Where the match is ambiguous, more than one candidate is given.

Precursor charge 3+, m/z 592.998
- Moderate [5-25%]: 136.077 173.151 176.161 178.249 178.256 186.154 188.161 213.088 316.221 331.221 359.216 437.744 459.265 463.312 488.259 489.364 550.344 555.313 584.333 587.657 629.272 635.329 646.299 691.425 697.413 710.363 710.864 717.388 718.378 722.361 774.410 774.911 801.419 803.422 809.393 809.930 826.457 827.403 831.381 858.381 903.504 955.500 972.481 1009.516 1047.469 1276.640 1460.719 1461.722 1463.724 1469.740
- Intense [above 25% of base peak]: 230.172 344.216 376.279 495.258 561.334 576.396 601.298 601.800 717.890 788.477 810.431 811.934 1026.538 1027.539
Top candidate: (+229.16)-NPNYRDPDSIK(+229.16)
Probability: 99%
Calculated monoisotopic mass: 1775.9572 Da | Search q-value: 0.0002 | Protein match: Extracellular solute-binding protein family 5 (Dhaf_3016, B8FZX8) | Residues the ladder does not order: P2-N3
Peak labels: {"y1+": 376.279, "y2+": 489.364, "y3+": 576.396, "y4+": 691.425, "y5+": 788.477, "y6+": 903.504, "y10++": 717.388, "b1+": 344.216, "b3+": 555.313, "b4+": 718.378, "b5++": 437.744, "b6++": 495.258, "b8++": 601.298, "b6-NH3+": 972.481, "a1+": 316.221, "internal-PNYRD": 646.299, "Imm-Y": 136.077, "tag ion": 230.172, "b8++ iso1": 601.800}

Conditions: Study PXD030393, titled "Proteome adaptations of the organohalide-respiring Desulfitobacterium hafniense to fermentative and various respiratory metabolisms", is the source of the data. Sample: Desulfitobacterium hafniense DCB-2. Experimental condition: strain: DCB-2; material: cells; extract: OFF-Gel peptide fraction; fraction: 02. The peptides come from proteins digested with trypsin. How were the spectra acquired? On Orbitrap Fusion Lumos, using HCD.